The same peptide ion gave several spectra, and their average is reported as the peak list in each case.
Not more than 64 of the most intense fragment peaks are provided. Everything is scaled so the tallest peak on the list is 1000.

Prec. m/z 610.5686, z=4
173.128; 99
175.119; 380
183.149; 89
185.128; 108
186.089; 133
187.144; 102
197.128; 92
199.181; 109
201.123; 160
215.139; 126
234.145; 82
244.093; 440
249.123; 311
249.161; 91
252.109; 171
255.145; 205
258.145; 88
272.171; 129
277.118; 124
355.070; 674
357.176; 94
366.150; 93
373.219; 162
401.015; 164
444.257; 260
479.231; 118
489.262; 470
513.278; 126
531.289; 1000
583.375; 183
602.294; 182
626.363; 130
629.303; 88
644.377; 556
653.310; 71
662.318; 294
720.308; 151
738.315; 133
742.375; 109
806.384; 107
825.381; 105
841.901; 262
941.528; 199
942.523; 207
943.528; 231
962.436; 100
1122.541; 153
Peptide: DQIFNNPRHPYTQALLSATPR (99%)
Molecular formula: C108H167N33O32 | Bond coverage: 11 of 20 | Organism: Escherichia coli | Order not fixed by the main ion series: D1-Q2, F4-H9, P10-Q13
What each peak is: 175.12 y1 | 272.17 y2 | 373.22 y3 | 444.26 y4 | 531.29 y5 | 644.38 y6 | 244.09 b2 | 357.18 b3 | 1122.54 b9 | 806.38 b13²⁺ | 841.90 b14²⁺ | 255.15 y2-NH3 | 513.28 y5-H2O | 626.36 y6-H2O | 173.13 int(LS-CO) | 185.13 int(AL) | 201.12 int(LS)

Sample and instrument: Sample origin: Escherichia coli. The data were collected using HCD fragmentation.